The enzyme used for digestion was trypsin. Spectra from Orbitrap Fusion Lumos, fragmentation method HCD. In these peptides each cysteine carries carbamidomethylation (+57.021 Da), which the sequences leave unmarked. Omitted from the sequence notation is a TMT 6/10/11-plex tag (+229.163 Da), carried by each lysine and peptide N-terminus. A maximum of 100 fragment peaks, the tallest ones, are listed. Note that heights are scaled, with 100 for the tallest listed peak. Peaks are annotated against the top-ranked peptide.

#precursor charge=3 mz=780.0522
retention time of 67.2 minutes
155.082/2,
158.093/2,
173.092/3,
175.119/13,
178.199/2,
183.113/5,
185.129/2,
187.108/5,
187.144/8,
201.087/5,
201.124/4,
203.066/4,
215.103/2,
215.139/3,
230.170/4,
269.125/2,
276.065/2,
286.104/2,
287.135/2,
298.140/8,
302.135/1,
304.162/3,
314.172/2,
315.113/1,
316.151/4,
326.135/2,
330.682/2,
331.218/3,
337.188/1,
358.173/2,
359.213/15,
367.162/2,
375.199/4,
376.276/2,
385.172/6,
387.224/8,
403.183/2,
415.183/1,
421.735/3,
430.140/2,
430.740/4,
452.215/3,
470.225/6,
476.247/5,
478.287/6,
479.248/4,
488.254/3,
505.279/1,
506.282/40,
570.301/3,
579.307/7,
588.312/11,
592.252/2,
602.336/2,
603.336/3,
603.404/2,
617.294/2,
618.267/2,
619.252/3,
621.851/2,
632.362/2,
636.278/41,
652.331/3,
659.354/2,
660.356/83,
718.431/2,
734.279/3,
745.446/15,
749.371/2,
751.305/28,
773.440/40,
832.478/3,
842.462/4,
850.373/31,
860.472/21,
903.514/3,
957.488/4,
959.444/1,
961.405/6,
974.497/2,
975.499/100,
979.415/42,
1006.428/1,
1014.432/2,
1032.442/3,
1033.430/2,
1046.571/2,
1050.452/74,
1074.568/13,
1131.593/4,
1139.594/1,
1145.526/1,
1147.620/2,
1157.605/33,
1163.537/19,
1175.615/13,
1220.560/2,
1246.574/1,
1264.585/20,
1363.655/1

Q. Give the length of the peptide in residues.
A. Residue count: 19.

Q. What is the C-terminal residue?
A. The residue is arginine (R).

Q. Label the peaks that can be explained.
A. 155.082 -> internal-PG, 158.093 -> y1-NH3+, 173.092 -> internal-TA, 175.119 -> y1+, 183.113 -> internal-LS-H2O, 185.129 -> internal-IA, 187.108 -> internal-DV-CO, 187.144 -> internal-TI-CO, 201.087 -> internal-AE, 201.124 -> internal-LS, 203.066 -> internal-SD, 215.103 -> internal-DV, 215.139 -> internal-TI, 230.170 -> intact tag, 276.065 -> internal-DC, 287.135 -> y2-NH3+, 298.140 -> internal-LSD-H2O, 302.135 -> internal-SDV, 304.162 -> y2+, 314.172 -> internal-IAE, 316.151 -> internal-LSD, 331.218 -> a1+, 358.173 -> y3-NH3+, 359.213 -> b1+, 375.199 -> y3+, 403.183 -> internal-SDVT, 415.183 -> internal-AEVD, 470.225 -> internal-PGLSD, 476.247 -> y4+, 478.287 -> a2+, 506.282 -> b2+, 603.336 -> b3+, 618.267 -> y5-H2O+, 619.252 -> y5-NH3+, 632.362 -> a4+, 636.278 -> y5+, 660.356 -> b4+, 734.279 -> y6-NH3+, 745.446 -> a5+, 751.305 -> y6+, 773.440 -> b5+, 832.478 -> a6+, 842.462 -> b6-H2O+, 850.373 -> y7+, 860.472 -> b6+, 957.488 -> b7-H2O+, 961.405 -> y8-H2O+, 975.499 -> b7+, 979.415 -> y8+, 1032.442 -> y9-H2O+, 1033.430 -> y9-NH3+, 1046.571 -> a8+, 1050.452 -> y9+, 1074.568 -> b8+, 1145.526 -> y10-H2O+, 1147.620 -> a9+, 1157.605 -> b9-H2O+, 1163.537 -> y10+, 1175.615 -> b9+, 1246.574 -> y11-H2O+, 1264.585 -> y11+, 1363.655 -> y12+

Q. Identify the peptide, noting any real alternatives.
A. EFPGLSDVTIAEVDCTAER (prob. 99%)

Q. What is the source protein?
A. Thioredoxin domain-containing protein 5 (Txndc5, Q91W90), residues 352 to 370.